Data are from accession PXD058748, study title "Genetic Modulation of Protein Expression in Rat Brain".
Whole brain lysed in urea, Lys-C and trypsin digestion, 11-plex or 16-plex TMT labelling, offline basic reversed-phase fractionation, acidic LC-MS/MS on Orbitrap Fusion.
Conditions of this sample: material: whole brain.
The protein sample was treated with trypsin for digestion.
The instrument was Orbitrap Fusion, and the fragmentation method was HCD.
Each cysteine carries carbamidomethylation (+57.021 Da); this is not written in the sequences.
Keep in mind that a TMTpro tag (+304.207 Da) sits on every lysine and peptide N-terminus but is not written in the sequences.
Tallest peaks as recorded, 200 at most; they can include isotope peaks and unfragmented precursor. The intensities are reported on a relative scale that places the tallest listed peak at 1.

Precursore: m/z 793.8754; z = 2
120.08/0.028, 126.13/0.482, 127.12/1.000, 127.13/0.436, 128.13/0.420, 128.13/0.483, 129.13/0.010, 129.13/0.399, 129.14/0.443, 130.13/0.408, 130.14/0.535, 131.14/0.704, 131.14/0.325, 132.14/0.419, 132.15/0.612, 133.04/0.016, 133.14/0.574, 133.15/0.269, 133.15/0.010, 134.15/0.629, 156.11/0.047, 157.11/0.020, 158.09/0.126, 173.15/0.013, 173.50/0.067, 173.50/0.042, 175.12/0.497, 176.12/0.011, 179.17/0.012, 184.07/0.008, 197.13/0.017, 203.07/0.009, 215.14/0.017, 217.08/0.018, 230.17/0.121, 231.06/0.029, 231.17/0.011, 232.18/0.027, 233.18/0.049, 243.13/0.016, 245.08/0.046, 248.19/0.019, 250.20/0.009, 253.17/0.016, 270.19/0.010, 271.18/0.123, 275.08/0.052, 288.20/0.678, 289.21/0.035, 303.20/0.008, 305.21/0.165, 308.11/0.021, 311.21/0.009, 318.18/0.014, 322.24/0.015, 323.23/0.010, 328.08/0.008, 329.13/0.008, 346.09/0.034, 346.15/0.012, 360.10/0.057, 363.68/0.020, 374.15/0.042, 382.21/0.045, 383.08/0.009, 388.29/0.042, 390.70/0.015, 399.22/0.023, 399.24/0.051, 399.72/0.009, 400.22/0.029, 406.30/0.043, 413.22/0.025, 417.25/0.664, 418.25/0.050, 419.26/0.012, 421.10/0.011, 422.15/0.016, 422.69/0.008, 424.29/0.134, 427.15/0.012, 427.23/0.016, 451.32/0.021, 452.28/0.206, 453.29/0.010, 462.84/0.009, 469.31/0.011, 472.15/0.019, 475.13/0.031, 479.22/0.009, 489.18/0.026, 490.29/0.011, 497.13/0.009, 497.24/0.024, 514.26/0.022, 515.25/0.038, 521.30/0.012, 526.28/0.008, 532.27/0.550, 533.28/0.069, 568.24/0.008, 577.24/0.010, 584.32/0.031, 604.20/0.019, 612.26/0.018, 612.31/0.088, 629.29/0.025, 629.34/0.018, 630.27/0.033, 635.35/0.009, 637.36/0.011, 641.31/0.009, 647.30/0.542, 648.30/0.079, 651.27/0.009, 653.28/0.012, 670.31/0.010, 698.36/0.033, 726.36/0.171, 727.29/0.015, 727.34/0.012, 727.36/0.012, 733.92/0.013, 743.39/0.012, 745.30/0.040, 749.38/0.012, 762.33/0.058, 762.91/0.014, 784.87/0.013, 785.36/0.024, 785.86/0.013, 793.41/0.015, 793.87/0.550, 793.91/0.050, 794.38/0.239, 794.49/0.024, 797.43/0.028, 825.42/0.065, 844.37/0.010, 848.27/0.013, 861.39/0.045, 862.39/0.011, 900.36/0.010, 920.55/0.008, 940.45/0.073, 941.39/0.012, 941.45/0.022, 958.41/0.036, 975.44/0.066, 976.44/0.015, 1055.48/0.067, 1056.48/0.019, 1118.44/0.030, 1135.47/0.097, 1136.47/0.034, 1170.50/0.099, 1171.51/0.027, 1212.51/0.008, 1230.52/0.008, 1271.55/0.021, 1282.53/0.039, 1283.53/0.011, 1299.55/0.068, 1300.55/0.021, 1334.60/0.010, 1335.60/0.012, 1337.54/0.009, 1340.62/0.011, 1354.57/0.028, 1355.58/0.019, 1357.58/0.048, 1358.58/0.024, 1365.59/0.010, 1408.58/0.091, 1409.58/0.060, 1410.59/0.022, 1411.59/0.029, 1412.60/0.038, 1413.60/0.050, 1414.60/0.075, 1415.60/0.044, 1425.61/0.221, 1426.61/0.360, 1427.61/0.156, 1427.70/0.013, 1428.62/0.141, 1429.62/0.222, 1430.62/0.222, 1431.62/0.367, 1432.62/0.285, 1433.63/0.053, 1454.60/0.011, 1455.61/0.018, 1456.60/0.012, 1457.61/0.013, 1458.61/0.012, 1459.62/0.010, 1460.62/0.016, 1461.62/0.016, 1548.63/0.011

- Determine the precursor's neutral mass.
  1585.736 Da [(m/z − 1.00728) × 2].

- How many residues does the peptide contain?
  The peptide has 10 residues.

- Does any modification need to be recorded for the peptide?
  None.

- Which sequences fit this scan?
  FCNVDDDELR
How sure: 99%
Close rivals: none

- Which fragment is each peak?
  m/z 120.08: immonium F
m/z 126.13: tag reporter
m/z 127.12: tag reporter
m/z 127.13: tag reporter
m/z 128.13: tag reporter
m/z 128.13: tag reporter
m/z 129.13: tag reporter
m/z 129.13: tag reporter
m/z 129.14: tag reporter
m/z 130.13: tag reporter
m/z 130.14: tag reporter
m/z 131.14: tag reporter
m/z 131.14: tag reporter
m/z 132.14: tag reporter
m/z 132.15: tag reporter
m/z 133.04: immonium C(cam)
m/z 133.14: tag reporter
m/z 133.15: tag reporter
m/z 133.15: tag reporter
m/z 134.15: tag reporter
m/z 157.11: y1-18
m/z 158.09: y1-17
m/z 175.12: y1
m/z 176.12: y1 M+1
m/z 203.07: internal-DD-28
m/z 215.14: internal-EL-28
m/z 217.08: internal-DE-28
m/z 231.06: internal-DD
m/z 243.13: internal-EL
m/z 245.08: internal-DE
m/z 270.19: y2-18
m/z 271.18: y2-17
m/z 275.08: internal-CN
m/z 288.20: y2
m/z 289.21: y2 M+1
m/z 305.21: tag ion
m/z 346.09: internal-DDD
m/z 360.10: internal-DDE
m/z 374.15: internal-CNV
m/z 399.24: y3-18
m/z 400.22: y3-17
m/z 417.25: y3
m/z 418.25: y3 M+1
m/z 422.69: y7-17(2+)
m/z 424.29: a1
m/z 452.28: b1
m/z 453.29: b1 M+1
m/z 475.13: internal-DDDE
m/z 489.18: internal-CNVD
m/z 514.26: y4-18
m/z 515.25: y4-17
m/z 532.27: y4
m/z 533.28: y4 M+1
m/z 568.24: y9(2+)
m/z 584.32: a2
m/z 612.31: b2
m/z 629.29: y5-18
m/z 630.27: y5-17
m/z 647.30: y5
m/z 648.30: y5 M+1
m/z 698.36: a3
m/z 726.36: b3
m/z 727.36: b3 M+1
m/z 745.30: y6-17
m/z 762.33: y6
m/z 784.87: p-18(2+)
m/z 785.36: p-17(2+)
m/z 785.86: p-17(2+) M+1
m/z 793.87: p(2+)
m/z 794.38: p(2+) M+1
m/z 797.43: a4
m/z 825.42: b4
m/z 844.37: y7-17
m/z 861.39: y7
m/z 862.39: y7 M+1
m/z 940.45: b5
m/z 941.45: b5 M+1
m/z 958.41: y8-17
m/z 975.44: y8
m/z 976.44: y8 M+1
m/z 1055.48: b6
m/z 1056.48: b6 M+1
m/z 1118.44: y9-17
m/z 1135.47: y9
m/z 1136.47: y9 M+1
m/z 1170.50: b7
m/z 1171.51: b7 M+1
m/z 1271.55: a8
m/z 1282.53: b8-17
m/z 1283.53: b8-17 M+1
m/z 1299.55: b8
m/z 1300.55: b8 M+1

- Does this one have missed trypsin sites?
  Missed cleavages: none.

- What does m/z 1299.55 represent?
  Assignment for m/z 1299.55: b8, i.e. the first 8 residues (FCNVDDDE), charge 1+.

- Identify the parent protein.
  Cullin-associated NEDD8-dissociated protein 1 (Cand1, P97536), residues 263 to 272.

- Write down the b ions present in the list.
  b1, b2, b3, b4, b5, b6, b7 and b8.